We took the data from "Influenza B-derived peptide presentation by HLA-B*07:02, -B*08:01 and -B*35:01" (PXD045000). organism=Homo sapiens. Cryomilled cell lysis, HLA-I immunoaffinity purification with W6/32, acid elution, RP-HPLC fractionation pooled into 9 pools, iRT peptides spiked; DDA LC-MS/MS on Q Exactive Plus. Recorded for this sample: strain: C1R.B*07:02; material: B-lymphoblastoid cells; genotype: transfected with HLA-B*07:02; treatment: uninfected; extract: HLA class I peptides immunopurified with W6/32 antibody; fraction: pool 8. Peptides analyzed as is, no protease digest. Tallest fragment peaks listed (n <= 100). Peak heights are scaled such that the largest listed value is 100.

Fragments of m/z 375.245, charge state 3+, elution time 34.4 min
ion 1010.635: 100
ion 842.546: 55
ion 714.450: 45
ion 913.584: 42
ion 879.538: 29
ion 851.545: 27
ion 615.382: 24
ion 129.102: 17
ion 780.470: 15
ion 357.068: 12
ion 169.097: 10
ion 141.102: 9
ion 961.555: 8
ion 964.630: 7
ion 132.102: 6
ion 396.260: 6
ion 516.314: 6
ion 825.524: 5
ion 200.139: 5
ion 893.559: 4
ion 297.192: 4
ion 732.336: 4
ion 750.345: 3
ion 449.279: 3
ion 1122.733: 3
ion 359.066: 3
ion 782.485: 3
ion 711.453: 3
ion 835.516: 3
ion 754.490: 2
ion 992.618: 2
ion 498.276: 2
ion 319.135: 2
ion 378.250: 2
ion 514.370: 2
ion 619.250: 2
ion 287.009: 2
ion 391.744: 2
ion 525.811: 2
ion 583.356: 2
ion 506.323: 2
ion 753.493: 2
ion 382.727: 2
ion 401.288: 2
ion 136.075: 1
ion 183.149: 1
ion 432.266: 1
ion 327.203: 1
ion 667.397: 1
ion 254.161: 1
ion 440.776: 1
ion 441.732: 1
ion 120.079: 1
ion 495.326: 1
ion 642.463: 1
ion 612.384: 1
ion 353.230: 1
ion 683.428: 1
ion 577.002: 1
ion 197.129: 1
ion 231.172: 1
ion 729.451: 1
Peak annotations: 132.10 -> y1, 141.10 -> internal PA-CO, 169.10 -> internal PA, 183.15 -> a2, 197.13 -> b4-NH3^2+, 200.14 -> internal AK, 231.17 -> y2, 297.19 -> internal PAK, 396.26 -> internal PAKV, 495.33 -> internal PAKVV, 516.31 -> y4, 615.38 -> y5, 714.45 -> y6, 825.52 -> y7-NH3, 842.55 -> y7, 893.56 -> b8, 913.58 -> y8, 964.63 -> a9, 992.62 -> b9, 1010.64 -> y9
Proposed sequence: IPAKVVREVL, probability 99%
Calculated monoisotopic mass: 1122.7125 Da | Matched intensity: 66% | Protein match: 3-hydroxy-3-methylglutaryl-coenzyme A reductase (HMGCR, P04035) | Residues: 712-721 | Organism: Homo sapiens | Order not shown by the fragments: R7-E8